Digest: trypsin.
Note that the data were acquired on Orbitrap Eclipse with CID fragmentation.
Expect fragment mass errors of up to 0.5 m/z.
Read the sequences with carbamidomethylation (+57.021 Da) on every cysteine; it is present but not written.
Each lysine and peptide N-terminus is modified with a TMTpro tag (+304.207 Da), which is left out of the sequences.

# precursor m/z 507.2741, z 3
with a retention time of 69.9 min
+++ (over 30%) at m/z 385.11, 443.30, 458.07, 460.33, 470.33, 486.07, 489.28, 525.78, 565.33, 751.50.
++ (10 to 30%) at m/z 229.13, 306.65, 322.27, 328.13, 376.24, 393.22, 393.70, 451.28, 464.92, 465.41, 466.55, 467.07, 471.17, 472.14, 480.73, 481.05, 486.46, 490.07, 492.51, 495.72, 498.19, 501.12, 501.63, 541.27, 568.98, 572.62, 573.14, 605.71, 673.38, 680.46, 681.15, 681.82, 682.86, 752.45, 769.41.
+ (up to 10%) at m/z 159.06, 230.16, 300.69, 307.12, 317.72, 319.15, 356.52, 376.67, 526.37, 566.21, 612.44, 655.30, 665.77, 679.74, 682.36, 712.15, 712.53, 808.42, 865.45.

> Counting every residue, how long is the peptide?
Residues: 11.

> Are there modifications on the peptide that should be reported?
No modification to report.

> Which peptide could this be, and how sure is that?
- LFWGGNAGTHR - 0.99

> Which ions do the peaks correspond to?
b2+ (565.33), y4+ (470.33), b7++ (525.78), b3+ (751.50), y8++ (385.11), parent-H2O+++ (501.63), y8+ (769.41), y4+ isotope (471.17), y5+ (541.27), b3+ isotope (752.45), y6++ (328.13), b10++ (673.38), b2+ isotope (566.21), b4+ (808.42), W immonium (159.06), b5+ (865.45), y6+ (655.30), y7+ (712.53), y7++ (356.52)

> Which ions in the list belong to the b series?
b2, b3, b4, b5, b7 and b10.

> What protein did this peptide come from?
DUF7927 domain-containing protein (KY5_3674, A0A291QAP0), residues 128 to 138.